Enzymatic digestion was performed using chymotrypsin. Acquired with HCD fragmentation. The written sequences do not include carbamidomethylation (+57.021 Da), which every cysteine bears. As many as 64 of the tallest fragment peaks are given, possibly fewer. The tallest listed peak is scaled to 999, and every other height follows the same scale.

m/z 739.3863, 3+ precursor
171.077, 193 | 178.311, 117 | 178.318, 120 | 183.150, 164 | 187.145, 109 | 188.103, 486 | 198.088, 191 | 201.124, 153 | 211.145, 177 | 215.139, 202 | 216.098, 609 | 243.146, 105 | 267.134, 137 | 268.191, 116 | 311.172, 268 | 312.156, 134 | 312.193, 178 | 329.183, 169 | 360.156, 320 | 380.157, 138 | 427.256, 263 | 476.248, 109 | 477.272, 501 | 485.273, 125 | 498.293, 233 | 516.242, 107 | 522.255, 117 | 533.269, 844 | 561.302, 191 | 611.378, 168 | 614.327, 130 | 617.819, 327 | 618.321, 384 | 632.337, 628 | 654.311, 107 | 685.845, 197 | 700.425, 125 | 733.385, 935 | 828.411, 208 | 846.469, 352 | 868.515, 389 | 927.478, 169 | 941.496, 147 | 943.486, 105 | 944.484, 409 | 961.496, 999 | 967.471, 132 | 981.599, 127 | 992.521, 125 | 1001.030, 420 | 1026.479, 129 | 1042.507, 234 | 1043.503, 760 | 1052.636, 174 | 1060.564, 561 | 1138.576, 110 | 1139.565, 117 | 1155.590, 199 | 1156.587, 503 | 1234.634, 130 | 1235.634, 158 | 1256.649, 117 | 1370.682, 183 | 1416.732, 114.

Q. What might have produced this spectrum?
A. NTIDDLKDQIVDLTVGNNKT
Assignment confidence: firm, 99%

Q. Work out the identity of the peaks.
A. y_9 at 961.496 | y_7 at 733.385 | y_5 at 533.269 | b_9 at 1043.503 | y_6 at 632.337 | b_2 at 216.098 | y_10 at 1060.564 | b_10 at 1156.587 | a_2 at 188.103 | y_18++ at 1001.030 | y_17++ at 944.484 | y_8 at 846.469 | b_3-H2O at 311.172 | TI internal at 215.139 | b_12++ at 685.845 | b_2-H2O at 198.088 | b_12 at 1370.682 | b_3 at 329.183 | TV internal at 201.124 | y_5++ at 267.134 | b_3-NH3 at 312.156 | y_6-H2O at 614.327 | b_9-NH3 at 1026.479 | LKDQ internal at 485.273 | y_18-NH3++ at 992.521 | b_9++ at 522.255 | b_10-NH3 at 1139.565 | y_13 at 1416.732 | b_10-H2O at 1138.576 | TI-CO internal at 187.145 | y_4 at 476.248 | y_5-NH3 at 516.242 | b_6-H2O at 654.311 | y_9-H2O at 943.486 | NK internal at 243.146

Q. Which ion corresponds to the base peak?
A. The m/z 961.496 peak is y_9, meaning the last 9 residues (DLTVGNNKT), charge 1+.